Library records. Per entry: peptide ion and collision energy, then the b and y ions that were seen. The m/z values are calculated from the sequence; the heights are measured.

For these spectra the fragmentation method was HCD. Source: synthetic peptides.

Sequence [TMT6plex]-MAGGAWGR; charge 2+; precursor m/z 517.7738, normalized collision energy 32
175.119	100	y1
232.140	4	y2
361.211	17	b1
432.248	7	b2
489.269	7	b3
546.291	11	b4
603.300	12	y6
617.328	46	b5
674.337	31	y7
803.407	22	b6
860.429	42	b7

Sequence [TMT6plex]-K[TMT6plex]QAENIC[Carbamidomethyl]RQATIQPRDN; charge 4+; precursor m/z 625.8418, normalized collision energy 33
133.061	6	y1
248.088	3	y2
294.218	31	b1++
358.247	25	b2++
393.766	19	b3++
458.287	28	b4++
486.947	56	b8+++
501.242	38	y4
515.308	44	b5++
529.633	16	b9+++
553.312	6	b10+++
571.850	56	b6++
586.994	28	b11+++
624.689	34	b12+++
629.300	22	y5
651.866	25	b7++
667.375	100	b13+++
679.833	6	y11++
736.375	3	y12++
742.384	16	y6
793.397	16	y13++
843.432	16	y7
857.918	9	y14++
879.988	6	b11++
893.437	6	y15++
914.469	9	y8
936.530	6	b12++
957.466	12	y16++
1042.528	12	y9

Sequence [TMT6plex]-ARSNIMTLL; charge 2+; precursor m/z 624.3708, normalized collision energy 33
132.102	4	y1
245.186	18	y2
329.695	6	b4++
346.234	3	y3
386.237	8	b5++
451.758	32	b6++
457.308	1	b2
477.274	1	y4
502.281	100	b7++
544.340	1	b3
558.823	85	b8++
658.383	1	b4
771.467	4	b5
902.508	8	b6
1003.556	10	b7
1116.640	2	b8

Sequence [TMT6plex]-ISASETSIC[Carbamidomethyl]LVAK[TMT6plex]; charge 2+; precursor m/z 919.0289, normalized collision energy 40
343.254	100	b1
376.276	68	y1
430.286	43	b2
447.313	59	y2
501.323	27	b3
546.381	26	y3
588.355	25	b4
659.465	12	y4
717.398	32	b5
818.446	24	b6
905.478	35	b7
932.580	3	y6
1018.562	12	b8
1120.660	4	y8
1178.592	15	b9
1291.677	7	b10
1461.782	2	b12

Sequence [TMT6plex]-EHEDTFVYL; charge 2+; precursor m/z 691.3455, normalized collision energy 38
132.102	3	y1
295.165	25	y2
359.213	7	b1
370.674	69	b4++
421.198	100	b5++
494.732	15	b6++
496.272	18	b2
544.267	3	b7++
625.314	10	b3
740.341	26	b4
841.389	30	b5
988.457	26	b6
1087.526	8	b7

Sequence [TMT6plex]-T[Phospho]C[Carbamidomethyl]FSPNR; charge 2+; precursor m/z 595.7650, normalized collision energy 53
175.119	100	y1
289.162	6	y2
386.215	37	y3
411.184	7	b1
473.247	59	y4
571.215	3	b2
620.315	19	y5
780.346	4	y6